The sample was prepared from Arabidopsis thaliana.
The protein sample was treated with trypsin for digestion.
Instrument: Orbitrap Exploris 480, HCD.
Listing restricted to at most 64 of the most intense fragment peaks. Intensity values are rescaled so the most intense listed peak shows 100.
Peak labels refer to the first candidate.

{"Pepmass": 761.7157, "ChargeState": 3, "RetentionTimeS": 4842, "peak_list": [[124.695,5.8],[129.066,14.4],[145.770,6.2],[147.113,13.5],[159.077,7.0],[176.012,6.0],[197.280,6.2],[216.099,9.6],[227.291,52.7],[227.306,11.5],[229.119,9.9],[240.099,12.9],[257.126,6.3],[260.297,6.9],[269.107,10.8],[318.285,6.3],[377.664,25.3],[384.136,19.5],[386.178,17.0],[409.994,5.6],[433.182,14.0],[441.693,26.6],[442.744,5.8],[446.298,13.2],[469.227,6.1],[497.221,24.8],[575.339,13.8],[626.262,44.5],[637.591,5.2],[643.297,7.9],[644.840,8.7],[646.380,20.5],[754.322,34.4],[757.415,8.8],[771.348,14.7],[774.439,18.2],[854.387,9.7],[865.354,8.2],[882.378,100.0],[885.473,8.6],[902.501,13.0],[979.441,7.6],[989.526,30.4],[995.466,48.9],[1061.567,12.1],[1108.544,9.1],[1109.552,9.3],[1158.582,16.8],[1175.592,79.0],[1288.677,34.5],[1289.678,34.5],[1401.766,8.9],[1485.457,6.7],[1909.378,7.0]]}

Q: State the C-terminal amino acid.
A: That is lysine (K).

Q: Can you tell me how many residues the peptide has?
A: It contains 20 residues.

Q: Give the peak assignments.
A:
147.113,y(1)
446.298,y(4)
575.339,y(5)
646.380,y(6)
774.439,y(7)
902.501,y(8)
989.526,y(9)
1175.592,y(11)
1288.677,y(12)
644.840,y(12) 2+
1401.766,y(13)
269.107,b(2)
384.136,b(3)
497.221,b(4)
626.262,b(5)
754.322,b(6)
377.664,b(6) 2+
882.378,b(7)
441.693,b(7) 2+
995.466,b(8)
1108.544,b(9)
757.415,y(7)-NH3
885.473,y(8)-NH3
442.744,y(8)-H2O 2+
1158.582,y(11)-NH3
865.354,b(7)-NH3
433.182,b(7)-NH3 2+
469.227,a(4)
854.387,a(7)
159.077,AS internal
216.099,SQ internal
229.119,DL internal
257.126,QQ internal
1109.552,b(9) isotope
1289.678,y(12) isotope

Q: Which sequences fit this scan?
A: MHDLEQQIIN(+0.98)ASQQAESLVK
Confidence: 0.85